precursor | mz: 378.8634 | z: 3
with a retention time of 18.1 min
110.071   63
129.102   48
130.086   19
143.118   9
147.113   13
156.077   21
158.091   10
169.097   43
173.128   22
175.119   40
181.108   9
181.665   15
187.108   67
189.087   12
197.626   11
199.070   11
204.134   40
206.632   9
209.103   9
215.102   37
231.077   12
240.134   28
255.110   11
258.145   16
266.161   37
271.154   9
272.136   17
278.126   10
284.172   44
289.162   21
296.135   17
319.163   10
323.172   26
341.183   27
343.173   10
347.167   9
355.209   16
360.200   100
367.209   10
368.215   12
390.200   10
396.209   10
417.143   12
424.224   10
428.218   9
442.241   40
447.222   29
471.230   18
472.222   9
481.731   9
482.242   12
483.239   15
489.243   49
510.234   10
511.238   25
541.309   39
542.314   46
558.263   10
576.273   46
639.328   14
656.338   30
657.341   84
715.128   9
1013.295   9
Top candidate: EKTVTSEANR
Estimated confidence: firm
Modified residues: none
Molecular formula: C45H79N15O19
Mass error: +0.6 ppm
Explained intensity: 27%
Bond coverage: 6 of 9
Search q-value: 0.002
Taxon: Mycobacterium tuberculosis
Precursor neutral mass: 1133.568 Da
Order not shown by the fragments: E1-K2, T3-T5
Peaks accounted for:
* 360.200 = y3
* 489.243 = y4
* 576.273 = y5
* 175.119 = y1
* 240.134 = b2-H2O
* 341.183 = b3-H2O
* 289.162 = y2
* 471.230 = y4-H2O
* 272.136 = y2-NH3
* 258.145 = b2
* 158.091 = y1-NH3
* 558.263 = y5-H2O
* 343.173 = y3-NH3
* 271.154 = b5-H2O^2+
Probably co-isolated: VDVSAHK, charge 2, m/z 378.21; its peaks: y1 147.113, b2 215.102, y2 284.172, y3 355.209, y4 442.241, y5 541.309, y6 656.338

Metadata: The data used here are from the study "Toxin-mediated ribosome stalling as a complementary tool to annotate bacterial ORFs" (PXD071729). Species of origin: Mycobacterium tuberculosis H37Rv. Digestion was done with trypsin. Instrument | Orbitrap Eclipse.